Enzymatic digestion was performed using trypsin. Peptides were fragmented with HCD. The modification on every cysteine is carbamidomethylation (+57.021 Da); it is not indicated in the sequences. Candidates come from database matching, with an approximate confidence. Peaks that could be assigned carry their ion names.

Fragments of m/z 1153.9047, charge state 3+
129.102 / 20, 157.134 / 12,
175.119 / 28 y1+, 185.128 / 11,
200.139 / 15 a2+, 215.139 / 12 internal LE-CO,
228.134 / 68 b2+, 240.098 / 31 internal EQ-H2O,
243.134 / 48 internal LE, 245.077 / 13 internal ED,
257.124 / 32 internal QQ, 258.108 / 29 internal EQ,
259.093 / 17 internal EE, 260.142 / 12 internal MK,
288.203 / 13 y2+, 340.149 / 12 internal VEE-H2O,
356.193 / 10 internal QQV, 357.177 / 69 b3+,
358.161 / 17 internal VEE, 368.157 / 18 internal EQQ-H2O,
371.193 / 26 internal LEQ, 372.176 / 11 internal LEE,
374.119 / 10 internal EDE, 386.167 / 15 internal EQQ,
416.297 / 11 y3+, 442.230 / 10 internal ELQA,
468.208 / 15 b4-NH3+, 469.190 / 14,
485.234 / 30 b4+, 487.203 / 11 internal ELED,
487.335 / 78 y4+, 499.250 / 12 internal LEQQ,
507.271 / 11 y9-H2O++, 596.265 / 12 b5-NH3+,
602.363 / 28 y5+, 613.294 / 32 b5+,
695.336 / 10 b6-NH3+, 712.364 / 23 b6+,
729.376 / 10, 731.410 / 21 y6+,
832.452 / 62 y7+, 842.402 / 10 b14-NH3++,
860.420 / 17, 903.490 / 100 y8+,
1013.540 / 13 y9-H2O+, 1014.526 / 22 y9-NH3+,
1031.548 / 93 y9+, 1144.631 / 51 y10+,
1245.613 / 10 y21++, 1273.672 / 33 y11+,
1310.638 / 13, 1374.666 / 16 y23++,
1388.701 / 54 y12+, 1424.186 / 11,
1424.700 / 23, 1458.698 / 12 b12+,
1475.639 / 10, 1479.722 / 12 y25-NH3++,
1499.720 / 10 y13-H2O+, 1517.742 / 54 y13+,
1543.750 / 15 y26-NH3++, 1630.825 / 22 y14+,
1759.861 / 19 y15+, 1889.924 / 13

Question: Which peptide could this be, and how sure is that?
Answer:
1. (+43.01)-ALEQQVEEMKTQLEELEDELQATEDAKLR (very strong)

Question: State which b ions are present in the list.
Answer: b2, b3, b4, b5, b6 and b12.

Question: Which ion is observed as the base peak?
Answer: The ion observed at m/z 903.490 is y8+. It represents the last 8 residues (ATEDAKLR), charge 1+.